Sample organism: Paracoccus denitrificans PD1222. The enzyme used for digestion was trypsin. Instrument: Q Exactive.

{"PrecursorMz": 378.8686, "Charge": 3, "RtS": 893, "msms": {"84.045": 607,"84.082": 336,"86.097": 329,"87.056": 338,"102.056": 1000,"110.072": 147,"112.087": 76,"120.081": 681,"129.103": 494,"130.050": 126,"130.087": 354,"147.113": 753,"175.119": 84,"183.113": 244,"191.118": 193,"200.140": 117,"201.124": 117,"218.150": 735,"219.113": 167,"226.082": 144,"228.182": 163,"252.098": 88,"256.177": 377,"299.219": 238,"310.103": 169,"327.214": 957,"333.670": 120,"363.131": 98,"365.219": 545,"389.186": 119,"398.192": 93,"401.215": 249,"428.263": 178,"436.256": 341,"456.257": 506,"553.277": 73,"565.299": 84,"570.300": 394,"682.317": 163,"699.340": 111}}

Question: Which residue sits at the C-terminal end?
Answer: Lysine (K)

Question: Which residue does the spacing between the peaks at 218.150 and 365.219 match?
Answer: Here the gap is 147.069, a match for phenylalanine (F) with its residue mass of 147.068.

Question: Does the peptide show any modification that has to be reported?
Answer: The answer is no.

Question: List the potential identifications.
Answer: RVAENEAFAK
Confidence: 99%
Other candidates: nothing close

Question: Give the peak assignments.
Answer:
- 84.045: imm E-18
- 84.082: imm K-17
- 87.056: imm N
- 102.056: imm E
- 112.087: imm R-17
- 120.081: b2-17(2+)
- 129.103: y1-18
- 130.087: y1-17
- 147.113: y1
- 183.113: y3(2+)
- 191.118: internal AF-28
- 200.140: y2-18
- 201.124: y2-17
- 218.150: y2
- 219.113: internal AF
- 228.182: a2
- 256.177: b2
- 299.219: a3
- 327.214: b3
- 365.219: y3
- 428.263: a4
- 436.256: y4
- 456.257: b4
- 553.277: b5-17
- 565.299: y5
- 570.300: b5
- 682.317: b6-17
- 699.340: b6

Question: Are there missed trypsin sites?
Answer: 1, located after R1.